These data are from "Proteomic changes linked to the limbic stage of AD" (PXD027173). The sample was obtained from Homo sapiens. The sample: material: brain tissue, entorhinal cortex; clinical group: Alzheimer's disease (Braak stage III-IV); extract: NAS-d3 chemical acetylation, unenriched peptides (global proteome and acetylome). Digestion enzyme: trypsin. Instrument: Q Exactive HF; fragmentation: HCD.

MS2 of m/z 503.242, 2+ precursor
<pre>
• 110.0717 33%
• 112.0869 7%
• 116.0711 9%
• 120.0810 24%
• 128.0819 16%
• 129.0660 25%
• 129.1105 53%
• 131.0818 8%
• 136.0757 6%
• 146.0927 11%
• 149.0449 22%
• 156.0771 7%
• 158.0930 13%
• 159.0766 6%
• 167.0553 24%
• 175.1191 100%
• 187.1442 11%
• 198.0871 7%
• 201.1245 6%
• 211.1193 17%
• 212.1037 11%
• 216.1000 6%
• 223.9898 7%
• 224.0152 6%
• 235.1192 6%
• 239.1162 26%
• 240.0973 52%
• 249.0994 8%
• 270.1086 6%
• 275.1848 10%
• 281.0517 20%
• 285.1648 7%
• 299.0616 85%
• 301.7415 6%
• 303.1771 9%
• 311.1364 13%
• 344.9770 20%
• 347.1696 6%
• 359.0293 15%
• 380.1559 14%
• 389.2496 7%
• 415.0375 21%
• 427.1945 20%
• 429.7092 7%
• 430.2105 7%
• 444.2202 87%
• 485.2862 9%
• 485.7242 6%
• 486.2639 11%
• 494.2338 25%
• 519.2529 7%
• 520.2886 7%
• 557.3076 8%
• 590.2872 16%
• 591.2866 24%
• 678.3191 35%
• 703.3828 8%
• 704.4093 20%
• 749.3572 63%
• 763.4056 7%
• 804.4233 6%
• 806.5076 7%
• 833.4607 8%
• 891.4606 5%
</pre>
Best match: QQASFPGDR
Reliability: 99%
Modifications: none | Chemical formula: C42H64N14O15 | Share of listed intensity explained: 45% | Bond coverage: 6 of 8 | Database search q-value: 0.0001 | Protein: Neurofascin (NFASC, O94856) | Protein positions: 882-890 | Organism: Homo sapiens | Observed mass: 1004.469 Da | Order taken from the database: G7-D8
Fragment annotation:
175.12 → y1
347.17 → y3
444.22 → y4
591.29 → y5
678.32 → y6
749.36 → y7
158.09 → y1-NH3
427.19 → y4-NH3
430.21 → y8-H2O++
239.12 → b2-H2O
240.10 → b2-NH3
311.14 → b3-NH3
494.23 → precursor-H2O++
131.08 → int AS-CO
159.08 → int AS
270.11 → int PGD
112.09 → imm. R-NH3
120.08 → imm. F